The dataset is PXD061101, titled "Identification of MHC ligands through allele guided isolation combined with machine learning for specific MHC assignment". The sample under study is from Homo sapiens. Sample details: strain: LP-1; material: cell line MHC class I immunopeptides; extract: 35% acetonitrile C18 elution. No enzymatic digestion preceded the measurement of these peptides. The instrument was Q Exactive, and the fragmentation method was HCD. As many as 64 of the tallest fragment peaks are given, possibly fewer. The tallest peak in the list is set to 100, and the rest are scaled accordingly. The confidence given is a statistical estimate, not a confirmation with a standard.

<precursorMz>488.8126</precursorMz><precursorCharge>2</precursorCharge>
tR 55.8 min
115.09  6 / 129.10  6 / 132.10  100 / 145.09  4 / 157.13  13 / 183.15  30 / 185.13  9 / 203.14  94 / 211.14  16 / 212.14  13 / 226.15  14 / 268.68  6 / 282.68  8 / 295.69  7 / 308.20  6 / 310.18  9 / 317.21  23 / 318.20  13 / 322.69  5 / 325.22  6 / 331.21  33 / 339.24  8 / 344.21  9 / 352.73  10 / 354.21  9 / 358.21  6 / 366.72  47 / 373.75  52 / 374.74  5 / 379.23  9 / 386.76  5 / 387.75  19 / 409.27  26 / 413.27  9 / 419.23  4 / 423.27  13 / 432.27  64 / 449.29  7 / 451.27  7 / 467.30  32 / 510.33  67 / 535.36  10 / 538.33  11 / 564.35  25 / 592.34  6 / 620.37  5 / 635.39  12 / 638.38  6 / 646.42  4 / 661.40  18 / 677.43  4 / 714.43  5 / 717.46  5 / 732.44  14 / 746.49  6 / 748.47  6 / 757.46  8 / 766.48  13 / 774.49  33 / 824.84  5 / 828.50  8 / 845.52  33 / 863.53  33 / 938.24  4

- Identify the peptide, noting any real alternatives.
  LPKQPPLAL (prob. 99%)

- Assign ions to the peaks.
  132.10 y1+ +L, 203.14 y2+ +A, 413.27 y4+ +PL, 510.33 y5+ +P, 638.38 y6+ +Q, 766.48 y7+ +K, 863.53 y8+ +P, 432.27 y8++, 211.14 b2+ +LP, 339.24 b3+ +K, 467.30 b4+ +Q, 564.35 b5+ +P, 282.68 b5++, 661.40 b6+ +P, 331.21 b6++, 774.49 b7+ +L, 387.75 b7++, 845.52 b8+ +A, 423.27 b8++, 185.13 y2-H2O+, 449.29 b4-H2O+, 322.69 b6-NH3++, 757.46 b7-NH3+, 379.23 b7-NH3++, 828.50 b8-NH3+, 183.15 a2+, 746.49 a7+, 226.15 internal-PK, 308.20 internal-PPL, 354.21 internal-PKQ, 451.27 internal-PKQP

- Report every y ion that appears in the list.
  y1, y2, y4, y5, y6, y7 and y8.